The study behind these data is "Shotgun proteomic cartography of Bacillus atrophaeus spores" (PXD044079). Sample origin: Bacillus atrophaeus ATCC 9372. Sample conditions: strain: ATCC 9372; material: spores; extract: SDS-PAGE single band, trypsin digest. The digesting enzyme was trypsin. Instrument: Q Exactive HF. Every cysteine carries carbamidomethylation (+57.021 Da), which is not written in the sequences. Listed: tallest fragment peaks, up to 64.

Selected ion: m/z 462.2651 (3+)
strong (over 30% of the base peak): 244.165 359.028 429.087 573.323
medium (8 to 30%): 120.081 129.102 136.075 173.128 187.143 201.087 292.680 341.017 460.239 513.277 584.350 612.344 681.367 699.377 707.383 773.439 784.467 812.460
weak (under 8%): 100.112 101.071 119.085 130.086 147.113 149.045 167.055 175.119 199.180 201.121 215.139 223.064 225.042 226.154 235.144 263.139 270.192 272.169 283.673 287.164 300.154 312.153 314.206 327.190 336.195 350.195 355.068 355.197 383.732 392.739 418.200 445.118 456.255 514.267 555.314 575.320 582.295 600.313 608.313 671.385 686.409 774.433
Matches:
* LRGEGVSILSEPK: very high
Theoretical neutral mass: 1383.7722 Da; Matched intensity: 46%; Cleavages seen: 9 of 12; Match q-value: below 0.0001; Source protein: Glyoxalase family protein (BATR1942_12110, A0ABM5LZS7); Location: 89-101; Taxon: Bacillus atrophaeus; Observed mass: 1383.773 Da
Peak annotations:
129.102  y1-H2O
130.086  y1-NH3
147.113  y1
226.154  y2-H2O
244.165  y2
270.192  b2
287.164  y5^2+
314.206  int(SIL)
350.195  b7^2+
355.197  y3-H2O
456.255  b4
460.239  y4
513.277  b5
555.314  y5-H2O
573.323  y5
584.350  a6
612.344  b6
671.385  a7
681.367  b7-H2O
686.409  y6
699.377  b7
773.439  y7
784.467  a8
812.460  b8